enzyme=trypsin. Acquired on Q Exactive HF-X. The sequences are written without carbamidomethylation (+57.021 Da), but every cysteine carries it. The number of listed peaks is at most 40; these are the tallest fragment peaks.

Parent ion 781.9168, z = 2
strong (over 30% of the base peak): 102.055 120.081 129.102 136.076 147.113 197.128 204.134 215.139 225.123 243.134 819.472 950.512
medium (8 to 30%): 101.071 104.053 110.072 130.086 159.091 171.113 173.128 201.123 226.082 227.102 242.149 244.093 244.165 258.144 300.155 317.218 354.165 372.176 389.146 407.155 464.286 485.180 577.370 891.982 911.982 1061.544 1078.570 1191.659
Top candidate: ELELQMGNALFIGK
Confidence: very strong
Molecular formula: C70H115N17O21S
Calculated mass: 1561.8174 Da
Precursor mass error: +1.0 ppm
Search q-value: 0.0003
Observed mass: 1561.819 Da
Fragment matches: 147.113 (y1); 204.134 (y2); 317.218 (y3); 464.286 (y4); 577.370 (y5); 819.472 (y8); 950.512 (y9); 1078.570 (y10); 1191.659 (y11); 243.134 (b2); 372.176 (b3); 129.102 (y1-H2O); 130.086 (y1-NH3); 1061.544 (y10-NH3); 225.123 (b2-H2O); 354.165 (b3-H2O); 102.055 (a1); 215.139 (a2); 171.113 (int IG); 242.149 (int LQ); 101.071 (imm. Q); 104.053 (imm. M); 120.081 (imm. F)